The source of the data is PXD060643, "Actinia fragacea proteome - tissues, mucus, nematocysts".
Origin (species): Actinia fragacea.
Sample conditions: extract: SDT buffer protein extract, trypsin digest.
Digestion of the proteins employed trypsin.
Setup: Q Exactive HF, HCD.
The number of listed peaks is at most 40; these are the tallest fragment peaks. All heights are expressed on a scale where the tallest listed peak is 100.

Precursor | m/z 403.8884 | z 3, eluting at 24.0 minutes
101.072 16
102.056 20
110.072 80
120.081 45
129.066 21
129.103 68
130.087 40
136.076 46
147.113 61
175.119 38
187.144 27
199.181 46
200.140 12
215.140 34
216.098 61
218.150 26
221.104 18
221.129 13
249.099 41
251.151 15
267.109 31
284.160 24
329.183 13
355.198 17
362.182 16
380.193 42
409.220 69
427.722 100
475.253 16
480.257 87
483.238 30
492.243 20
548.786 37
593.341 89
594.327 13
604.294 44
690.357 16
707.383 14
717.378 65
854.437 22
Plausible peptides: {"LLEHLEEQAK": "99%"}
Molecular formula: C53H88N14O18
Calculated monoisotopic mass: 1208.6401 Da
Mass error: +2.7 ppm
Share of listed intensity explained: 58%
Bond coverage: 8 of 9
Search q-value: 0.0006
Precursor neutral mass: 1208.643 Da
What each peak is: {"101.072": "Q immonium", "102.056": "E immonium", "110.072": "H immonium", "129.103": "y1-H2O", "130.087": "y1-NH3", "147.113": "y1", "199.181": "a2", "200.140": "y2-H2O", "218.150": "y2", "249.099": "int EH-H2O", "251.151": "int HL", "267.109": "int EH", "329.183": "y3-NH3", "362.182": "int LEH-H2O", "380.193": "int LEH", "427.722": "y7^2", "475.253": "y4", "483.238": "y8-H2O^2", "492.243": "y8^2", "548.786": "y9^2", "604.294": "y5", "717.378": "y6", "854.437": "y7"}
Likely interfering peptide: TNLASFR, 2+, precursor 404.72. Ions: y1 175.119, b2 216.098, y3 409.220, y4 480.257, y5 593.341, y6 707.383